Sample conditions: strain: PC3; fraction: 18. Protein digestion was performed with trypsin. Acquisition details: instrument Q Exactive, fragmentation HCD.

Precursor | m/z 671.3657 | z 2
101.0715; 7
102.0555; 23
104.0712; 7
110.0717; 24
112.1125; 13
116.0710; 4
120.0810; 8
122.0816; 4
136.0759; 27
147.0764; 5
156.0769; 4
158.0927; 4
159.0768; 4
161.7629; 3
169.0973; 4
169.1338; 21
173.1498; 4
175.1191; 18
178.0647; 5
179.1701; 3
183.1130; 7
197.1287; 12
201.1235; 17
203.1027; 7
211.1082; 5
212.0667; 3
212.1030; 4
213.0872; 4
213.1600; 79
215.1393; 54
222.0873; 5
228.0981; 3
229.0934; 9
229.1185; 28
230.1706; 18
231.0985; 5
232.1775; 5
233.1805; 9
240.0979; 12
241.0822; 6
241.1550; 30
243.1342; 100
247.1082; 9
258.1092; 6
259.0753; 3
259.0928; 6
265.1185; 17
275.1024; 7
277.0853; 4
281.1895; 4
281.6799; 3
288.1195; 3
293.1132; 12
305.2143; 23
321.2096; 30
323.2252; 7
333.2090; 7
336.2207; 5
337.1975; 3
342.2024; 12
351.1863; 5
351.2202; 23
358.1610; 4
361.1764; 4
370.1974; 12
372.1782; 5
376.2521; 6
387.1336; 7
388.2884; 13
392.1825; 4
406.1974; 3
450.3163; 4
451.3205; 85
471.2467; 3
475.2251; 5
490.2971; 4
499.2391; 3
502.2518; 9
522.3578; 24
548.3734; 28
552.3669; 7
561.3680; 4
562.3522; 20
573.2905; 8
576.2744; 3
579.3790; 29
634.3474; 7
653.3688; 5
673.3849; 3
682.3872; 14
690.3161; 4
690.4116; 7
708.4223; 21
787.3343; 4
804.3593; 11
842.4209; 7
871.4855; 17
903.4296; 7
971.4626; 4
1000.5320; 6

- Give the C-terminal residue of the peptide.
  Lysine, written K.

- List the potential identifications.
  LEVEYEQK[TMTpro]
ID confidence: 99%

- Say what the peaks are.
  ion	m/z
imm(Q)	101.0715
imm(E)	102.0555
imm(Y)	136.0759
a(2)	215.1393
b(2)	243.1342
intact tag	305.2143
b(3)	342.2024
internal EVE	358.1610
internal VEY	392.1825
y(1)	451.3205
b(4)	471.2467
y(2)-H2O	561.3680
y(2)-NH3	562.3522
y(2)	579.3790
y(3)-H2O	690.4116
y(3)	708.4223
y(4)	871.4855
y(5)	1000.5320

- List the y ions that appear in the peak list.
  y1, y2, y3, y4 and y5.

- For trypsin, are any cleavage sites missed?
  No missed cleavages.

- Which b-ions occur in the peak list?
  b2, b3 and b4.